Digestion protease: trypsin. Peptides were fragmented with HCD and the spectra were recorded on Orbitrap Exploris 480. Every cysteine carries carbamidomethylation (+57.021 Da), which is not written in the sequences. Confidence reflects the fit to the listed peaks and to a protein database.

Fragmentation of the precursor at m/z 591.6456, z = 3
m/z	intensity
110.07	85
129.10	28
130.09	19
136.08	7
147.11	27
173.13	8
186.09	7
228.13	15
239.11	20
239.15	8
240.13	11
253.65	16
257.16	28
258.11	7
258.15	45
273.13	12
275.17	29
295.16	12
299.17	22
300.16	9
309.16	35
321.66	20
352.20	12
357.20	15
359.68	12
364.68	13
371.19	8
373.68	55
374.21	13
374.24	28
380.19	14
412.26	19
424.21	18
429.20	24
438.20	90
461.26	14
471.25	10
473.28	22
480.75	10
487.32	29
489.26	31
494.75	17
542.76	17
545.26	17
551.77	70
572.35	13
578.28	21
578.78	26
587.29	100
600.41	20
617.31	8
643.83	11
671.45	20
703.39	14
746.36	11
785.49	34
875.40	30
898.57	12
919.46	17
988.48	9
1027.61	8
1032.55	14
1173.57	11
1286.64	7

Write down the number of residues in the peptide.
Number of residues: 17.

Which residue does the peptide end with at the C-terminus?
Arginine, R.

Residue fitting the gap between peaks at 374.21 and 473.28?
The gap amounts to 99.07; the matching residue is valine (V) at residue mass 99.07.

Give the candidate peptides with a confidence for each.
VHGHNPVLSEMVVGAAR, near certain

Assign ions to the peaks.
110.07 (imm. H), 273.13 (b5++), 321.66 (b6++), 352.20 (y7++), 371.19 (b7++), 374.21 (y4), 471.25 (b9++), 473.28 (y5), 545.26 (b5), 572.35 (y6), 703.39 (y7), 919.46 (y9), 1032.55 (y10)